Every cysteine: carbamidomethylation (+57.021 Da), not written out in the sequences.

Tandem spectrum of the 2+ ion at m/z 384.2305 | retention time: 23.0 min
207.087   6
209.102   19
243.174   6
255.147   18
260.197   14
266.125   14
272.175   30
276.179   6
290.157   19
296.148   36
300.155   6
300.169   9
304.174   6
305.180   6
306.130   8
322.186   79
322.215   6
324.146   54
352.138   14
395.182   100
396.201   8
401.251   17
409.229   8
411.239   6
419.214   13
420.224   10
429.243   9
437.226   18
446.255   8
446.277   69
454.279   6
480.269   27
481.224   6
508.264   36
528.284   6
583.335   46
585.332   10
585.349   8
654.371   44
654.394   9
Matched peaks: b3-H2O at 304.174 | b3 at 322.186 | y4-NH3 at 429.243 | y4 at 446.277 | y5 at 583.335 | y6 at 654.371
Assignment: LAHLASR
Confidence: fairly confident
Alternatives: nothing close
Mods: none; Chemical formula: C33H58N12O9; Intensity explained: 31%; Precursor neutral mass: 766.446 Da

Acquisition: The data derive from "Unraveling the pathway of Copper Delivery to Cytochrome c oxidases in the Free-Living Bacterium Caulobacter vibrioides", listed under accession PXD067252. The sample originates from Caulobacter vibrioides NA1000. Digest: trypsin. MS used: timsTOF Pro.